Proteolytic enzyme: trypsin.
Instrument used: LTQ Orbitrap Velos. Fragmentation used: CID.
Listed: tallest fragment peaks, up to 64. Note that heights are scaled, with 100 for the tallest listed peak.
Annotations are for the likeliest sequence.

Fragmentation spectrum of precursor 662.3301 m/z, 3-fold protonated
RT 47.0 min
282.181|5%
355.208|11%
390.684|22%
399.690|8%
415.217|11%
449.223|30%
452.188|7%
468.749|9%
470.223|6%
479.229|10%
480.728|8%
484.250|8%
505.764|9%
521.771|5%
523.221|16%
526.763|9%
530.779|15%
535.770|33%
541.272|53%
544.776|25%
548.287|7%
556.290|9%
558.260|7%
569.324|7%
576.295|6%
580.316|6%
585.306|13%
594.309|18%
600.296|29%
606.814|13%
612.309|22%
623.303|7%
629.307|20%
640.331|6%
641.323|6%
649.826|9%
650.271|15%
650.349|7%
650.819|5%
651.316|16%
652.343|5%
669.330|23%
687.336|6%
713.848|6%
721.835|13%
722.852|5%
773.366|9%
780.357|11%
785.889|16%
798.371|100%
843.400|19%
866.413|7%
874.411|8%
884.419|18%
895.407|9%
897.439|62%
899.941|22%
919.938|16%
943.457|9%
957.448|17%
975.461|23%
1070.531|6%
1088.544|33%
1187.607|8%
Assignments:
y3 +HAK: 355.208
y4 +E: 484.250
y5 +G: 541.272
y6 +A: 612.309
y7 +G: 669.330
y8 +E: 798.371
y8++: 399.690
y9 +V: 897.439
y9++: 449.223
y10++ +I: 505.764
y11++ +T: 556.290
y12++ +T: 606.814
y14++ +DN(+0.98): 721.835
y15++ +K: 785.889
y16++ +D: 843.400
y17++ +I: 899.941
y17+++: 600.296
y18++ +S: 943.457
y18+++: 629.307
b4: 415.217
b7 +KDN(+0.98): 773.366
b8 +T: 874.411
b9 +T: 975.461
b10 +I: 1088.544
b10++: 544.776
b11 +V: 1187.607
b11++: 594.309
b13++ +EG: 687.336
b17++: 884.419
b18++ +A: 919.938
y7-H2O: 651.316
y8-H2O: 780.357
y8-H2O++: 390.684
b3-H2O: 282.181
b6-H2O: 640.331
b9-H2O: 957.448
b9-H2O++: 479.229
b10-H2O: 1070.531
b10-H2O++: 535.770
b11-H2O++: 585.306
b12-H2O++: 649.826
b14-H2O++: 713.848
Leading candidate: VSIDKDN(+0.98)TTIVEGAGEHAK - 0.99
PTMs: deamidation on N7; Precursor error: -3.2 ppm; Backbone bonds with an ion: 17 of 18; Measured neutral mass: 1983.968 Da; Order taken from the database: D6-N7